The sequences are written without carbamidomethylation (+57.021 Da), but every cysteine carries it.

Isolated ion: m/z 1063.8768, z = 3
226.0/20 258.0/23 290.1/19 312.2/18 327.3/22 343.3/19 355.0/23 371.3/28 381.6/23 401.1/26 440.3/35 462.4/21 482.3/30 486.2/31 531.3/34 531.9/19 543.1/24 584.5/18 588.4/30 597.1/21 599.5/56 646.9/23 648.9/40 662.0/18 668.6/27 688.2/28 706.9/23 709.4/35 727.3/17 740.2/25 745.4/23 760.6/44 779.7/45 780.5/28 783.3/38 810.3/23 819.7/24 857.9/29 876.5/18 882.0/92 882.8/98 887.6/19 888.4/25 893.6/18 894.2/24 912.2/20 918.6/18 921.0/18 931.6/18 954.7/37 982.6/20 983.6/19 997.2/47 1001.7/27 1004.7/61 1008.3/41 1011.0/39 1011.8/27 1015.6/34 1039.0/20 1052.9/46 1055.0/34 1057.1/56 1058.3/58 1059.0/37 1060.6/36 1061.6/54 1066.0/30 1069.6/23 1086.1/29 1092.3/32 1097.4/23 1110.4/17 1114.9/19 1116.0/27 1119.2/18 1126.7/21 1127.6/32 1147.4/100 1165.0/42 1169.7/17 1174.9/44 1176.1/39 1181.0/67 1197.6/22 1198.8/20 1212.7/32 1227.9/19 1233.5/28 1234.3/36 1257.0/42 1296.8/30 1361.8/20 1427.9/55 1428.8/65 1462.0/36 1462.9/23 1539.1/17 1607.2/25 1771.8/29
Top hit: AEELLREIDGAVMPQQFSNPANPEIHRK (90%)
PTMs: none | Chemical formula: C138H221N41O44S | Calculated monoisotopic mass: 3188.6037 Da | Error: +1.5 ppm | Intensity explained: 25% | Bonds covered: 12 of 27 | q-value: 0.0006 | Residues whose order the peaks leave open: A1-I8, P14-S18, P20-A21, P23-I25, H26-R27
Ions assigned: 882.0 is y15++, 1058.3 is p-H2O+++, 599.5 is b11++, 1427.9 is b13, 1061.6 is y9, 997.2 is y17++, 779.7 is y6, 1008.3 is b18++, 648.9 is b12++, 954.7 is b8, 440.3 is y3, 1015.6 is b27+++, 588.4 is y10++ or y15+++, 1296.8 is b12, 780.5 is y6 isotope, 1069.6 is b9, 1126.7 is b10, 312.2 is b3-H2O, 893.6 is y7, 1169.7 is a11

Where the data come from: The analysed material came from Methylorubrum extorquens PA1. Recorded for this sample: strain: PA1; material: bacterial cells. The peptides come from proteins digested with trypsin. Peptides were fragmented with HCD and the spectra were recorded on Orbitrap Fusion. Expect fragment mass errors of up to 0.5 m/z.